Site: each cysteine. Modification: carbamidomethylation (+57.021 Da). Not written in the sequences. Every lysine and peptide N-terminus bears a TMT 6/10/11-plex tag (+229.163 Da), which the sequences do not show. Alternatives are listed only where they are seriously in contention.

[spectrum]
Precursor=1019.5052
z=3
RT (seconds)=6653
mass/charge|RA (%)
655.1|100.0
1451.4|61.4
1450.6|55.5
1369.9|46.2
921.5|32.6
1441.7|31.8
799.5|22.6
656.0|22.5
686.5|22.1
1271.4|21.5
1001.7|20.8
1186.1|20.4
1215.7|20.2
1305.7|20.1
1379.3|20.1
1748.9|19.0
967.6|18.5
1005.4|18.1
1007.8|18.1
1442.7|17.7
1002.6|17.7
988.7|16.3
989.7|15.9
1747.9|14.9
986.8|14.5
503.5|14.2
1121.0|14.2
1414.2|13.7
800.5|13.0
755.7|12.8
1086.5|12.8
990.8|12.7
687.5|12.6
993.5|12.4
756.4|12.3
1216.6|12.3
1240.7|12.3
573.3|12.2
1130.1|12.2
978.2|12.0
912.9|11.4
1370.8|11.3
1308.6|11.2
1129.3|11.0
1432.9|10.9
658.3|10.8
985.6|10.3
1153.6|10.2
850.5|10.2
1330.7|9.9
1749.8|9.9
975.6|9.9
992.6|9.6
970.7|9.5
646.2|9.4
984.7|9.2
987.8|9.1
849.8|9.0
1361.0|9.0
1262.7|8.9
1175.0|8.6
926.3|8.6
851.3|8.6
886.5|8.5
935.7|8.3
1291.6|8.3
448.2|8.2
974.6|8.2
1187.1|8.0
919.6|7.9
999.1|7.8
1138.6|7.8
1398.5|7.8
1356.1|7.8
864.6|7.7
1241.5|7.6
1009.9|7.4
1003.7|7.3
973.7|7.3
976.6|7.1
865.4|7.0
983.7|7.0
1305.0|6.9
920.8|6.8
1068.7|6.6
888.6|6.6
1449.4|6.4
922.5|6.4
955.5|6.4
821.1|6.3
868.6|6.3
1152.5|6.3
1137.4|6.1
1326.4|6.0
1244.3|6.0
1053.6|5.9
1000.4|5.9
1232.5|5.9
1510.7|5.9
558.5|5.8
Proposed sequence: ASQGLLSSIEN[+0.9840]SESDSSEAKEEGSR (prob. 85%); else something else (prob. 15%)
PTMs: deamidation on N11
Calculated mass: 3055.4835 Da
Precursor error: +3.4 ppm
Cleavages seen: 17 of 24
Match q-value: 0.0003
What each peak is:
y10++ 655.1
b22++ 1369.9
y15++ 921.5
b24++ 1441.7
b6 799.5
b5 686.5
y22++ 1271.4
y20++ 1186.1
b10 1215.7
b15 1748.9
y7++ 503.5
b6 isotope 800.5
b5 isotope 687.5
b10 isotope 1216.6
b20++ 1240.7
b4 573.3
y10 1308.6
b24-H2O++ 1432.9
b11 1330.7
b15 isotope 1749.8
b7 886.5
y4 448.2
y24+++ 919.6
b23++ 1398.5
b8 973.7
b9-H2O 1068.7
b8-H2O 955.5
b7-H2O 868.6
y12 1510.7

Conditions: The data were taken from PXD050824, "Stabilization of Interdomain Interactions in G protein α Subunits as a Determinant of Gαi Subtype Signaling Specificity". Sample origin: Homo sapiens. The digesting enzyme was trypsin. Recorded with CID fragmentation (instrument: Orbitrap Fusion). MS2 resolution: low (0.5 m/z tolerance).